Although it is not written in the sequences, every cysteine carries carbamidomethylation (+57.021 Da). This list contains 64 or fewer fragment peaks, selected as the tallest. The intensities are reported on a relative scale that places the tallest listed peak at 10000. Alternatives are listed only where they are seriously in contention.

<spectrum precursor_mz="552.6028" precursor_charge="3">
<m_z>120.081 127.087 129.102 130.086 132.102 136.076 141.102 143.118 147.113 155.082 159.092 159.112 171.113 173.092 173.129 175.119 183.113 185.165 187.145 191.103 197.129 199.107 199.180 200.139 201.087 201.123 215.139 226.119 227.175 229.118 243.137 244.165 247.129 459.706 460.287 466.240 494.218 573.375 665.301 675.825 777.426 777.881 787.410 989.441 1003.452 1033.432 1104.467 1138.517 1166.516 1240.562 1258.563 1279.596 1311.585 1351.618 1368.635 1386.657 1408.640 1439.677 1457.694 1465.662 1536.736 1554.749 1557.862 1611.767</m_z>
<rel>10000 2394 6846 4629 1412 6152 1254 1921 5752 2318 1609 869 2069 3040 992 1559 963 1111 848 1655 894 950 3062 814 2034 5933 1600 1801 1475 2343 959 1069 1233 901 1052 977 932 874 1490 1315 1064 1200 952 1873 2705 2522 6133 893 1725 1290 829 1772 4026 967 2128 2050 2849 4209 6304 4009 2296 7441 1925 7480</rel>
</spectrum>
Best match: not identified

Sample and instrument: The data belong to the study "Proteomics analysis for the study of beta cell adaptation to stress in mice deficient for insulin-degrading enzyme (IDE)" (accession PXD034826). Organism: Mus musculus. Sample conditions: strain: NOD; material: pancreatic islets. Digested with trypsin. Source instrument: timsTOF. Fragment peaks have been charge-reduced to 1+ wherever their charge could be determined.